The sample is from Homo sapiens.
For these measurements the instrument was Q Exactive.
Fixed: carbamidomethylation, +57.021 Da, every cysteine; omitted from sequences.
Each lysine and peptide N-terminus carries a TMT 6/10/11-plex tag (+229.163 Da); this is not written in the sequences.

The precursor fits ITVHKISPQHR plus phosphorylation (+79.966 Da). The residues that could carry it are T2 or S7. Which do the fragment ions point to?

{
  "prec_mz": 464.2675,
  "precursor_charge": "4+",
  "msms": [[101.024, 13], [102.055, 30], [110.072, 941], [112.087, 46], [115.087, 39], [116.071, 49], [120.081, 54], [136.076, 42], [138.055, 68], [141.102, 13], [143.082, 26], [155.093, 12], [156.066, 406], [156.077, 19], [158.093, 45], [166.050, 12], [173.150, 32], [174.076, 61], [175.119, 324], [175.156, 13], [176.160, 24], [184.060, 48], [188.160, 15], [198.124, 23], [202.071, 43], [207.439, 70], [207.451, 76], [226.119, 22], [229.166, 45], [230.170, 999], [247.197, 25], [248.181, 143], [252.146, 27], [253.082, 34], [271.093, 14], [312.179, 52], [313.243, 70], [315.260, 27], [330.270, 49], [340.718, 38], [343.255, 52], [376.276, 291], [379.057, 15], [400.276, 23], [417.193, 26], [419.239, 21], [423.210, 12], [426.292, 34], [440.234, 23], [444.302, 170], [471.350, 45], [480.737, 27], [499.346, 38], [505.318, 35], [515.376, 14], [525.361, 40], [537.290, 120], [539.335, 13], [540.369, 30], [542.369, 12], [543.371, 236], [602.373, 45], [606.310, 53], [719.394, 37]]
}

Judged by b4^2 at 340.718, b2 at 444.302 and b3 at 543.371, the fit is to S7 and not to T2. It sits on S7: ITVHKIS[Phospho]PQHR.

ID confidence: high, 99%
What each peak is: intact tag at 230.170; imm(H) at 110.072; y1 at 175.119; b3 at 543.371; b2 at 444.302; y4 at 537.290; y5-H3PO4 at 606.310; y2 at 312.179; b1 at 343.255; imm(R-NH3) at 112.087; internal-KI at 471.350; y1-NH3 at 158.093; b3-H2O at 525.361; b4^2 at 340.718; y6-H3PO4 at 719.394; b2-H2O at 426.292; a1 at 315.260; y3 at 440.234; internal-PQ-CO at 198.124; internal-PQ at 226.119; a3 at 515.376; y3-NH3 at 423.210